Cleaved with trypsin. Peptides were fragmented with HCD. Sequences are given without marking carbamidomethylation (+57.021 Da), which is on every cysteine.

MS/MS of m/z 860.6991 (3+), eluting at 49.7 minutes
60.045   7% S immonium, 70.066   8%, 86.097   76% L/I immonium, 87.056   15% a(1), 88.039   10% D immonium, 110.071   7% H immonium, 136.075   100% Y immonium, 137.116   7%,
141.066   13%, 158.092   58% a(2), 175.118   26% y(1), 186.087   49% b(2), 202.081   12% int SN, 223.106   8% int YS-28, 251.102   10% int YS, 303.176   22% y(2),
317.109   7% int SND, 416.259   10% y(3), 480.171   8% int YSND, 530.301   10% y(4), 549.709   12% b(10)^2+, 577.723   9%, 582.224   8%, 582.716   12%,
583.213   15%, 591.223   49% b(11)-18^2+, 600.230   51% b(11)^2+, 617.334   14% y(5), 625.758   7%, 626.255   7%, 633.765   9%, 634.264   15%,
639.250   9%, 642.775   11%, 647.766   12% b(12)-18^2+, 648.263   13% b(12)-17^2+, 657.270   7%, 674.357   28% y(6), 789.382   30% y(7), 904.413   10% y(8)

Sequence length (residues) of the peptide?
23 amino acid residues.

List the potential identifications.
* NASEDNHSENTLYSNDN[Deamidated]GSNLQR, probability 0.99

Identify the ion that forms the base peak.
The peak at m/z 136.075 is assigned to Y immonium, which represents the immonium ion of tyrosine.

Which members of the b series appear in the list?
b2, b10 and b11.